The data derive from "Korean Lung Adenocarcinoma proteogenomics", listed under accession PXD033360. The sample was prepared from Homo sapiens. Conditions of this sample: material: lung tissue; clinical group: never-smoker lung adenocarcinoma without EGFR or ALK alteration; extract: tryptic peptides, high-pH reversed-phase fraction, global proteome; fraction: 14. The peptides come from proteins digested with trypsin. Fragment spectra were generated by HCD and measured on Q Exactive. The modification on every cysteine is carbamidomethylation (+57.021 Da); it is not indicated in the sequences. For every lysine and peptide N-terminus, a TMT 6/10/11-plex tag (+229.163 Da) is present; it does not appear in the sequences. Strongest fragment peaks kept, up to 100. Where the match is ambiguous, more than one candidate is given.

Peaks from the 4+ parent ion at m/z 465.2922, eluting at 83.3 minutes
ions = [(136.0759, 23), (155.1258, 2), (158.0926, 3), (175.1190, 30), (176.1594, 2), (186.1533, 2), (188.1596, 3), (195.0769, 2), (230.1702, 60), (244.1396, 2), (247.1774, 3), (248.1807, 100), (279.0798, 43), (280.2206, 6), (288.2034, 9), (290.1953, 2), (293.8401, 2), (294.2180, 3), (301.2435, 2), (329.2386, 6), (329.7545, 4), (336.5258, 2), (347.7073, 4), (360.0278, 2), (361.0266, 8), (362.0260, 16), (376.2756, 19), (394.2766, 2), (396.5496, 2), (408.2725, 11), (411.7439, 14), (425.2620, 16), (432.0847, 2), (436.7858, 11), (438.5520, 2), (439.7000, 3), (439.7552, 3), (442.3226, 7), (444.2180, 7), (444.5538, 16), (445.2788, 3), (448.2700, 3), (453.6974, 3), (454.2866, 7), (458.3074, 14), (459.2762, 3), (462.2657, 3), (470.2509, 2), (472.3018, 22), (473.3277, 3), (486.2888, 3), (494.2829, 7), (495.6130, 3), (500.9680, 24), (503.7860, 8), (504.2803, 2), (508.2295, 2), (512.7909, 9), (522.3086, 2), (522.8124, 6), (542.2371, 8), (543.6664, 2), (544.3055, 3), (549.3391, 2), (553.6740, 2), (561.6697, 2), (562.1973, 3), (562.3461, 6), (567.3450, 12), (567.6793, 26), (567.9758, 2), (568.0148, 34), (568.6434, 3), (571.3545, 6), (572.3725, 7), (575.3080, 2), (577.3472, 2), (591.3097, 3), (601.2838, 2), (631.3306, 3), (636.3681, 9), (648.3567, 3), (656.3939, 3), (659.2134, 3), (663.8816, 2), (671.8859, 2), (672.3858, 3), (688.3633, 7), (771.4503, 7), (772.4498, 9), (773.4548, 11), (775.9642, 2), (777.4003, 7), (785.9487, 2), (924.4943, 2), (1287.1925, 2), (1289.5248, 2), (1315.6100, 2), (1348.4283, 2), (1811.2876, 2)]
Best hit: KVEGAPTQGRK, good, 90%
Chemical formula: C73[13C]12H147N20[15N]3O22; Calculated monoisotopic mass: 1857.1405 Da; Intensity explained: 20%; Bonds covered: 6 of 10; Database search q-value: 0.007
Marked peaks: 376.28 = y1, 522.31 = y8++, 636.37 = y10++, 294.22 = b1++, 408.27 = b3++, 436.79 = b4++, 472.30 = b5++, 571.35 = b7++, 572.37 = y3-NH3, 562.35 = b7-H2O++, 230.17 = tag ion